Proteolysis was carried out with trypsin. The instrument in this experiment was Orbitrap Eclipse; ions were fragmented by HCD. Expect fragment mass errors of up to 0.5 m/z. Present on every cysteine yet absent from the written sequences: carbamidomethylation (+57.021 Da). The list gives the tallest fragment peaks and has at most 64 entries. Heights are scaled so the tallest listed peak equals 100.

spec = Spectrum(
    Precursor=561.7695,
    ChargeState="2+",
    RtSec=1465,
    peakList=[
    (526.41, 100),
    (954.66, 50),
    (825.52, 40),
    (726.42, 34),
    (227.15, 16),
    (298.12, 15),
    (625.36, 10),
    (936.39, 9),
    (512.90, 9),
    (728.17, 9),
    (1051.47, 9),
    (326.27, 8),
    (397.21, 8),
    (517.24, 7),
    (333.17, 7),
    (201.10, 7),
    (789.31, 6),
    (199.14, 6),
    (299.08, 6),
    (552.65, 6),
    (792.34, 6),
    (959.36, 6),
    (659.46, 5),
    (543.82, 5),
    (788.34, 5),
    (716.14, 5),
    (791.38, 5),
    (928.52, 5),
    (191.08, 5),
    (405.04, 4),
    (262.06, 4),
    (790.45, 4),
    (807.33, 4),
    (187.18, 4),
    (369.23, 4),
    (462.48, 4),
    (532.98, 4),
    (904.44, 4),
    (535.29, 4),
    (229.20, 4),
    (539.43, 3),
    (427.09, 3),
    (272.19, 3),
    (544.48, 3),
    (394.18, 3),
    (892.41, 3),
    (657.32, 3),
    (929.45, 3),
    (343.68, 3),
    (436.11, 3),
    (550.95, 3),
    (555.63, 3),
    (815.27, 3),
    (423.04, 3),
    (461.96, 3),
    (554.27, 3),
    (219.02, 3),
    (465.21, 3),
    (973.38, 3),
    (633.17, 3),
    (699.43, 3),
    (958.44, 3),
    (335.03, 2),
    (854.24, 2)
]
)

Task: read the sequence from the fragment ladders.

Precursor record: m/z 561.7695 | charge 2+ | neutral mass 1121.524 Da.

In the y series, reading runs from the C-terminus and begins at water plus a proton (19.018):
y2 262.06: +243.04 = maybe D + K/Q, or E + N, or G + W, or R + S; order not shown
y3 333.17: +71.11 = A
y5 625.36: +292.19 = maybe E + Y; order not shown
y6 726.42: +101.06 = T
y7 825.52: +99.10 = V
y8 954.66: +129.14 = E
y9 1051.47: +96.81 = P
Delta mass, final y ion to intact peptide (MH+): 71.06 = A

b series | from N-terminus | start H+ (1.007):
b(n) 298.12: +297.11 = maybe C(+57.02) + H; order not shown
b(n) 397.21: +99.09 = V

What the steps support is APEVT<gap 292.19>A<gap 243.04>; they leave the rest open.

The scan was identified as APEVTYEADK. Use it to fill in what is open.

292.19 = YE (calculated 292.106)
243.04 = DK (calculated 243.122)
Whole peptide: calculated 1121.524 Da, measured 1121.524.

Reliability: 99%
Annotation:
262.06,y2
298.12,b3
333.17,y3
369.23,a4
397.21,b4
526.41,y9^2
625.36,y5
726.42,y6
807.33,y7-18
825.52,y7
936.39,y8-18
954.66,y8
958.44,b9-18
1051.47,y9